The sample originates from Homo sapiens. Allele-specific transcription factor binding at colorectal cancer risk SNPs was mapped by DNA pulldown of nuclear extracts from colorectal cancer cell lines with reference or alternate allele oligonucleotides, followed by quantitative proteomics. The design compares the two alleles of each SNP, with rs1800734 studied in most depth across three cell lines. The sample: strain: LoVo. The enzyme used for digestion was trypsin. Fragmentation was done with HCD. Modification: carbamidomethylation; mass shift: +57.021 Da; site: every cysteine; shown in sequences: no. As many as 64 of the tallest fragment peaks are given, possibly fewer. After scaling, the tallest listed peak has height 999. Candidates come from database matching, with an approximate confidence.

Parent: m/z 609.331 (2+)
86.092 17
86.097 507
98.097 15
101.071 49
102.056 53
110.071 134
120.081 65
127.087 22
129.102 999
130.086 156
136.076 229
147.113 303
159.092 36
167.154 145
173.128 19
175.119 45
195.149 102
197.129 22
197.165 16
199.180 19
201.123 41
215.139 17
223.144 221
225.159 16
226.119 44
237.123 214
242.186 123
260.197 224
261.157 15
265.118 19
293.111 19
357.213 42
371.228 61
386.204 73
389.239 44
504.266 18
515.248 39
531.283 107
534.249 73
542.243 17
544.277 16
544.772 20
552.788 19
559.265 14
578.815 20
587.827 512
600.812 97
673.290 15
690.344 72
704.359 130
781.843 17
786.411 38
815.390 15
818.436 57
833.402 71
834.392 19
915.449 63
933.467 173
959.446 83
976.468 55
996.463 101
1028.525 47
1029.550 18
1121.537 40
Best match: (+43.01)-LKDKWDELK
Confidence in the match: high
Mods: carbamylation on the N-terminus; Calculated monoisotopic mass: 1216.6452 Da; Protein: Podocalyxin (PODXL, O00592); Location: 428-436; Organism: Homo sapiens; Precursor neutral mass: 1216.647 Da; Stretches of unproven order: none
Explained peaks: 86.10 immonium L/I, 102.06 immonium E, 129.10 a1, 130.09 y1-NH3, 147.11 y1, 159.09 immonium W, 242.19 y2-H2O, 260.20 y2, 371.23 y3-H2O, 389.24 y3, 504.27 y4, 531.28 y8++, 600.81 parent-NH3++, 690.34 y5, 818.44 y6, 915.45 y7-H2O, 933.47 y7